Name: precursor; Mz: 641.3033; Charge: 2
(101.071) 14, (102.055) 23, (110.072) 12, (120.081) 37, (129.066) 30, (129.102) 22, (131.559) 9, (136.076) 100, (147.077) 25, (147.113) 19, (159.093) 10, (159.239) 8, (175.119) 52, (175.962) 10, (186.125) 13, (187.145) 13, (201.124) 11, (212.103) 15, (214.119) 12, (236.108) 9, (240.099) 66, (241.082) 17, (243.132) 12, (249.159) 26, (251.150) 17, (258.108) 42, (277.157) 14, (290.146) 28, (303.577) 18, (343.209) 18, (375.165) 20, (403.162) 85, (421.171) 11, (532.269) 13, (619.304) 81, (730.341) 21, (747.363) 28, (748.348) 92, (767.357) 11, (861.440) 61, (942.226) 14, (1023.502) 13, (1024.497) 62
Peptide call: EQYLQ[+0.9840]SIEDR - near certain, 99%
Molecular formula: C54H84N14O22 | Theoretical neutral mass: 1280.5885 Da | Explained intensity: 63% | Backbone bonds with an ion: 7 of 9 | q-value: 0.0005
Identified fragments: 101.071 -> imm(Q); 102.055 -> a1; 136.076 -> imm(Y); 175.119 -> y1; 201.124 -> internal-SI; 240.099 -> b2-H2O; 241.082 -> b2-NH3; 243.132 -> internal-LQ[+0.9840]; 249.159 -> internal-YL-CO; 258.108 -> b2; 277.157 -> internal-YL; 290.146 -> y2; 403.162 -> b3-H2O; 421.171 -> b3; 532.269 -> y4; 619.304 -> y5; 730.341 -> y6-H2O; 748.348 -> y6; 1024.497 -> y8

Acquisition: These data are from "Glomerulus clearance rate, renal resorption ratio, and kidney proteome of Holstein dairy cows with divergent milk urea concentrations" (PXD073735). The sample derives from Bos taurus. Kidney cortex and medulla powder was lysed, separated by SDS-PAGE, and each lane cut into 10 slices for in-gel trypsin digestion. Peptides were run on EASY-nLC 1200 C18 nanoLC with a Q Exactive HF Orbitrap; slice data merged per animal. The sample: strain: German Holstein; material: kidney cortex and medulla; medium: total mixed ration, 15% crude protein. Proteolytic enzyme: trypsin. Run on Q Exactive HF.